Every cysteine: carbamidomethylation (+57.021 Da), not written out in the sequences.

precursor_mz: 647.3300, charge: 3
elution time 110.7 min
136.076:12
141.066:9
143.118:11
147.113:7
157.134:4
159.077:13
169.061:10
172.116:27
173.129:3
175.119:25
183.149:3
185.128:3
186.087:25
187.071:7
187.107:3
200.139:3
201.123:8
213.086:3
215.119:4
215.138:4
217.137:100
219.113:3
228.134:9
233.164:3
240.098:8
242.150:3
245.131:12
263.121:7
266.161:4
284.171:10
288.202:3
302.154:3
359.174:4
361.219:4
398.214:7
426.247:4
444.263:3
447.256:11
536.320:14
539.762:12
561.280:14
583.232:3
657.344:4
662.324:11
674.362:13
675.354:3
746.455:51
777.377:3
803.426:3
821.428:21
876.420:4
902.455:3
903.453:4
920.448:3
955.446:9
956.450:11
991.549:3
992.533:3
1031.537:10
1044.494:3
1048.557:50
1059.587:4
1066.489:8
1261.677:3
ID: ANIGDAHAMGQQPITFLR, almost certain, 99%
Formula: C84H134N26O25S
Calculated monoisotopic mass: 1938.9734 Da
Matched intensity: 25%
Cleavages seen: 9 of 17
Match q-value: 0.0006
Precursor neutral mass: 1938.968 Da
Order taken from the database: A1-N2, G4-H7, A8-M9, G10-Q11, P13-I14, T15-F16
Fragment matches: y6 at 746.455, b2 at 186.087, y1 at 175.119, y15(2+) at 821.428, y4 at 536.320, b2-NH3 at 169.061, b11 at 1066.489, y9 at 1059.587, y11 at 1261.677, y2 at 288.202

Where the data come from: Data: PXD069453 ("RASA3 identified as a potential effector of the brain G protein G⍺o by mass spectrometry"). organism=Mus musculus. Conditions of this sample: material: whole brain lysate immunoprecipitate; treatment: anti-Gαo IP, GTPγS; dose: 100 µM nucleotide; extract: gel plug in-gel tryptic digest. Cleavage enzyme: trypsin. What were the spectra measured on? Q Exactive Plus.